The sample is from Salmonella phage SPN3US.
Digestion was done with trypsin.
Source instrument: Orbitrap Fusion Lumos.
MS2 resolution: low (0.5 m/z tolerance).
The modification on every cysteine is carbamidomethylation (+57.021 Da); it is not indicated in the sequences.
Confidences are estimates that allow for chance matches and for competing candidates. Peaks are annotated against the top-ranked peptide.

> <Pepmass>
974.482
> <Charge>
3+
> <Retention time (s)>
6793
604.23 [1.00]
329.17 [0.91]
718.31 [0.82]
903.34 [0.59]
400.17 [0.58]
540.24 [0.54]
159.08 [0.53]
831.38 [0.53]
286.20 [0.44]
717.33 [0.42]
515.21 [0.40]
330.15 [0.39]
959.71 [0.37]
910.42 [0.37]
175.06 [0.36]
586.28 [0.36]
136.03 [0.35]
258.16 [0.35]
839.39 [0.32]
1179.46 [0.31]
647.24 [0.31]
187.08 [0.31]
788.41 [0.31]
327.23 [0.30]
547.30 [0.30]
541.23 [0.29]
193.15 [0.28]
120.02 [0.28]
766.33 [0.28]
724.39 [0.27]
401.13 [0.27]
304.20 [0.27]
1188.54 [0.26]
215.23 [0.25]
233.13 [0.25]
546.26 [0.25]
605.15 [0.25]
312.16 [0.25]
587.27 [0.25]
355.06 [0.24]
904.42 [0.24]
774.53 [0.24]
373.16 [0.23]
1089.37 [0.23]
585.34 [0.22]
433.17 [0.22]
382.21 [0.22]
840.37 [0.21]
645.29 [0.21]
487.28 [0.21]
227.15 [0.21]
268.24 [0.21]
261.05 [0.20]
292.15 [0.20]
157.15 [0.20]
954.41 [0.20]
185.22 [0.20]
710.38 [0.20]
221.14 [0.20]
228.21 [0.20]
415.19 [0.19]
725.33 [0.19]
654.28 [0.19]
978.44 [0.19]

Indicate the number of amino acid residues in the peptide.
A total of 29 residues.

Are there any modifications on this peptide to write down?
Yes, list oxidation on M25.

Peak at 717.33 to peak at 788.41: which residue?
They sit 71.08 apart, and that matches alanine (A) (residue mass 71.04).

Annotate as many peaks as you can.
[(604.23, "y6"), (329.17, "y3"), (903.34, "y9"), (400.17, "y4"), (159.08, "W immonium"), (831.38, "b9"), (286.20, "b2"), (717.33, "y7"), (515.21, "b5"), (175.06, "y1"), (586.28, "b6"), (136.03, "Y immonium"), (258.16, "a2"), (788.41, "y8"), (547.30, "y5"), (766.33, "b15-H2O(2+)"), (1188.54, "y12"), (605.15, "y6+i"), (312.16, "y3-NH3"), (355.06, "b3-H2O"), (904.42, "y9+i"), (373.16, "b3"), (1089.37, "b11"), (382.21, "y4-H2O"), (645.29, "a7"), (487.28, "a5"), (157.15, "y1-H2O")]

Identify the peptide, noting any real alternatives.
{"VWSAAASTGEEPYSIAITLADALGM(ox)APGR": "confident"}

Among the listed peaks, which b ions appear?
b2, b3, b5, b6, b9 and b11.

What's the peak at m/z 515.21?
Ion: b5. m/z: 515.21. Corresponds to the first 5 residues (VWSAA), charge 1+.